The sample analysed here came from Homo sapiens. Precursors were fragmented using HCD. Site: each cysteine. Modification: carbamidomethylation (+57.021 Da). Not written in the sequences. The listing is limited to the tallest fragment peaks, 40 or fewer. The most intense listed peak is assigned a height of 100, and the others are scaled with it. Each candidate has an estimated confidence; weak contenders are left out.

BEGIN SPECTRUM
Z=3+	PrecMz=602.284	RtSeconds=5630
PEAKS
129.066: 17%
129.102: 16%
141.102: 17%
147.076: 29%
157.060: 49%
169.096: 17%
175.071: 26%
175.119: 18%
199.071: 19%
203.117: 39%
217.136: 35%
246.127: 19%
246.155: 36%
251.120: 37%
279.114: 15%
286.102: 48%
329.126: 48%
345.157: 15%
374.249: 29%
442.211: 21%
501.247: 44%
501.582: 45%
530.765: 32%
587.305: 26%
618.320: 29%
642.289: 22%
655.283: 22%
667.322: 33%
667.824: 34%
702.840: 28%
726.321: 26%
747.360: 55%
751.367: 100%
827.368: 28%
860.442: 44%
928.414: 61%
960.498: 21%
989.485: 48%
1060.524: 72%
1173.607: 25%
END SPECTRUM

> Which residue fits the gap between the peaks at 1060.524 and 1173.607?
Peak-to-peak difference 113.083; matches leucine or isoleucine (L/I), residue mass 113.084.

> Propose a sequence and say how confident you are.
SSEPACLAEIEEDKAR
How sure: very strong

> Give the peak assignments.
141.102  internal PA-CO
147.076  a(2)
157.060  b(2)-H2O
169.096  internal PA
175.071  b(2)
175.119  y(1)
246.155  y(2)
286.102  b(3)-H2O
329.126  internal PAC
345.157  internal ACL
374.249  y(3)
442.211  internal PACL
501.247  y(13) 3+
501.582  y(13) 3+ M+1
530.765  y(9) 2+
587.305  y(10) 2+
618.320  y(5)
642.289  internal PACLAE
667.322  y(11) 2+
667.824  y(11) 2+ M+1
702.840  y(12) 2+
747.360  y(6)
751.367  y(13) 2+
860.442  y(7)
989.485  y(8)
1060.524  y(9)
1173.607  y(10)